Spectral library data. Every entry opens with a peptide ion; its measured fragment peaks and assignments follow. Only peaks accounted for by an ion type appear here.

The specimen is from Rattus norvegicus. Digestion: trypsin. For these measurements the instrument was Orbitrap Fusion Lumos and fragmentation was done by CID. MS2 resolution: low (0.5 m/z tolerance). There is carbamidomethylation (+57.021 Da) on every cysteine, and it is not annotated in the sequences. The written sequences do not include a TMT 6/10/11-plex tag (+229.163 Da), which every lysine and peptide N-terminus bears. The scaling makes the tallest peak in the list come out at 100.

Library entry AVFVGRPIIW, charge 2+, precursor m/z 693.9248
301.2 27 b1
400.2 24 b2
430.3 64 b6++
528.3 36 y4
535.3 66 b8++
547.3 67 b3
591.9 100 b9++
646.3 48 b4
685.0 78 prec-H2O++
741.3 53 y6
840.5 41 y7
859.5 32 b6
987.5 83 y8
1052.6 33 b8-NH3
1086.7 58 y9
ID confidence: very high

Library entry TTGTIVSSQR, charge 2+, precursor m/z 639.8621
331.3 7 b1
460.1 4 y4-NH3
477.4 9 y4
590.3 10 b4
631.0 100 prec-H2O++
689.4 6 y6
703.4 21 b5
790.5 6 y7
802.5 37 b6
847.4 14 y8
889.5 14 b7
948.4 28 y9
958.4 6 b8-H2O
976.6 6 b8
1086.6 5 b9-H2O
1104.6 15 b9
ID confidence: very high